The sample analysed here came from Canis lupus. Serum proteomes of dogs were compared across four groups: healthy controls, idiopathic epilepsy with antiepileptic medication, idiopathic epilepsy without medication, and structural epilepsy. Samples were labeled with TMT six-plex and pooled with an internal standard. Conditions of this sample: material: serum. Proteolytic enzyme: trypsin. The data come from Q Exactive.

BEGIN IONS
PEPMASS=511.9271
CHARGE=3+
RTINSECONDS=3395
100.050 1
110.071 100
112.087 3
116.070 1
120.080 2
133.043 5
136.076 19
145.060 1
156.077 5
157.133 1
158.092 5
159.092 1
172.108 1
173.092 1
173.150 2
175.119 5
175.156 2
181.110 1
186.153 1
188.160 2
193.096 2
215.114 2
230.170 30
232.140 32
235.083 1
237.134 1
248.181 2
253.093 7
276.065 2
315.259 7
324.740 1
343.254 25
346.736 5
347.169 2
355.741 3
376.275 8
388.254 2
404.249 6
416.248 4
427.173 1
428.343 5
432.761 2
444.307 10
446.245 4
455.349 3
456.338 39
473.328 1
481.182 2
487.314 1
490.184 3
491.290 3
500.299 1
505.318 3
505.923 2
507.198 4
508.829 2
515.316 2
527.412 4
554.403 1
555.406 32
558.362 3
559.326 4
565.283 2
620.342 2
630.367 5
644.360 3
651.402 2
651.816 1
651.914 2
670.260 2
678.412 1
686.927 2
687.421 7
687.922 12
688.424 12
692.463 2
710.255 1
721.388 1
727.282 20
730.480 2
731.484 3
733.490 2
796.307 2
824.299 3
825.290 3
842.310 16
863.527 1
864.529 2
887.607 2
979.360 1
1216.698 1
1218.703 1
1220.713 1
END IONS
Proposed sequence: [TMT6plex]-LIVHN[Deamidated]GYC[Carbamidomethyl]DGR
ID confidence: very high, 99%
Formula: C63[13C]4H105N18[15N]O20S
Calculated monoisotopic mass: 1532.7609 Da
Precursor mass error: -0.9 ppm
Bond coverage: 10 of 10
Residues whose order the peaks leave open: none
Assigned peaks: 175.119: y1, 232.140: y2, 347.169: y3, 507.198: y4, 670.260: y5, 727.282: y6, 842.310: y7, 979.360: y8, 490.184: y8^2, 343.254: b1, 456.338: b2, 555.406: b3, 692.463: b4, 346.736: b4^2, 404.249: b5^2, 432.761: b6^2, 651.816: b9^2, 158.092: y1-NH3, 215.114: y2-NH3, 710.255: y6-NH3, 824.299: y7-H2O, 825.290: y7-NH3, 481.182: y8-H2O^2, 315.259: a1, 428.343: a2, 527.412: a3, 505.923: parent-H2O^3, 237.134: int. VH, 253.093: int. HN[Deamidated], 276.065: int. C[Carbamidomethyl]D, 110.071: imm. H, 112.087: imm. R-NH3, 133.043: imm. C(cam), 136.076: imm. Y, 230.170: cleaved tag